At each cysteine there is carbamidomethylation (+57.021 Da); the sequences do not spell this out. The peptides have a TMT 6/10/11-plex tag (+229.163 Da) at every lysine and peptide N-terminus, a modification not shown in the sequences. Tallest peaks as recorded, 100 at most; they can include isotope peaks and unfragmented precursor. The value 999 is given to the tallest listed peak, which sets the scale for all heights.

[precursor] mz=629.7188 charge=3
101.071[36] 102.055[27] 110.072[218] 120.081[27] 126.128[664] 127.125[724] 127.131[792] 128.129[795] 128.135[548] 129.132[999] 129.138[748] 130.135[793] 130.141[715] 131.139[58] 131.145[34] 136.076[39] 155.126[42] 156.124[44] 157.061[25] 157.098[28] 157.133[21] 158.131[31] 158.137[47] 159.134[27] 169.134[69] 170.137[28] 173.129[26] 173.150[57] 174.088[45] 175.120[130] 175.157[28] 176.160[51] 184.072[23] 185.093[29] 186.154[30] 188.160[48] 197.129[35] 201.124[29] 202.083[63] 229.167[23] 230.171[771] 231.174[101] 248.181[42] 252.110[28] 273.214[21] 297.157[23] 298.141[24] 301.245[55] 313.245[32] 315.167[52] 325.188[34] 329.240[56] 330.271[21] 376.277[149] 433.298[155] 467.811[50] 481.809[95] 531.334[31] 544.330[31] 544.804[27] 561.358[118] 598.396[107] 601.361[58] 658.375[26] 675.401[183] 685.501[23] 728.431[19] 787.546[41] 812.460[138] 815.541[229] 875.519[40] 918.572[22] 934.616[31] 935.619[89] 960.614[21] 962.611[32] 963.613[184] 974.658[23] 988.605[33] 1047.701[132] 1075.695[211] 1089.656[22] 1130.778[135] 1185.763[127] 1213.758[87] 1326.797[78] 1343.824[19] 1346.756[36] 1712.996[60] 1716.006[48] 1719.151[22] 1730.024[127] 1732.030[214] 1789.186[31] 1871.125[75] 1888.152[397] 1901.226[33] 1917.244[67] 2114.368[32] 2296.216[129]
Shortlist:
* VKEFLHNQGK: high, 99%
PTMs: only the fixed ones
Molecular formula: C78[13C]12H146N19[15N]3O21
Calculated monoisotopic mass: 1886.1347 Da
Backbone bonds with an ion: 8 of 9
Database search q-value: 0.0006
From protein: Aminopeptidase B (RNPEP, Q9H4A4)
Protein positions: 591-600
Observed mass: 1886.135 Da
Order not fixed by the main ion series: K2-E3
Fragment ions:
101.071,immonium Q
102.055,immonium E
110.072,immonium H
120.081,immonium F
126.128,tag reporter
127.125,tag reporter
127.131,tag reporter
128.129,tag reporter
128.135,tag reporter
129.132,tag reporter
129.138,tag reporter
130.135,tag reporter
130.141,tag reporter
131.139,tag reporter
131.145,tag reporter
230.171,tag ion
231.174,tag ion M+1
301.245,a1
329.240,b1
376.277,y1
433.298,y2
481.809,b4^2
544.330,y3-17
561.358,y3
658.375,y4-17
675.401,y4
787.546,a3
812.460,y5
815.541,b3
934.616,a4
962.611,b4
1047.701,a5
1075.695,b5
1326.797,b7

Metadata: The sample derives from Homo sapiens. Digest: trypsin. Acquisition was done on Q Exactive HF-X. Fragments with a clear isotope pattern were recalculated as singly charged ions.